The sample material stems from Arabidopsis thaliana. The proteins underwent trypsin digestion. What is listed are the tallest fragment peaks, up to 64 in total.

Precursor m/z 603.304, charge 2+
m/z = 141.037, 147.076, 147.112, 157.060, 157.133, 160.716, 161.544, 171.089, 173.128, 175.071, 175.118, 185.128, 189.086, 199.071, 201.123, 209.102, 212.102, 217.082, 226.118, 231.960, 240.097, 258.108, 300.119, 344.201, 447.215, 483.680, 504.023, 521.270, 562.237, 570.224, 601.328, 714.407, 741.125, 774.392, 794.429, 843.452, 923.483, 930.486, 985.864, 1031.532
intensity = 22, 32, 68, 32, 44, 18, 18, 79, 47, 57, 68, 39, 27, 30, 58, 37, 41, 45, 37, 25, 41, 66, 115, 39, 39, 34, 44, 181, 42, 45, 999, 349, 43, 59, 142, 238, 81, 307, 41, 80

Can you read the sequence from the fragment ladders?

A neutral mass of 1204.593 Da follows from the precursor at m/z 603.304 with charge 2+.

Reading the y ions from the C-terminus, with water plus a proton (19.018) as the start:
y1 175.118: +156.100 = R
y ion 601.328: +426.210 = a gap that this step does not resolve
y ion 714.407: +113.079 = L/I
y ion 843.452: +129.045 = E
y ion 930.486: +87.034 = S
y ion 1031.532: +101.046 = T
What remains between the final y ion and the whole peptide (MH+)? 174.07 = a mass that would fit S + S

Partial sequence: <174.07>TSEL<426.210>R. Leu and Ile weigh the same, so both are written L.

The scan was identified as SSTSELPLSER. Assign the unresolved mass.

The gap of 174.07 is SS, calculated 174.064.
The gap of 426.210 is PLSE, calculated 426.211.
The peptide's calculated mass is 1204.594 Da.

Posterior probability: 99%
Ion assignments:
ion	m/z
y5	601.328
y6	714.407
y8	930.486
y7	843.452
y9	1031.532
y1	175.118
b3-18	258.108
int(LS)	201.123
b2	175.071
int(LS-28)	173.128
int(SE)	217.082
b2-18	157.060
a2	147.076
int(SE-18)	199.071
int(ST)	189.086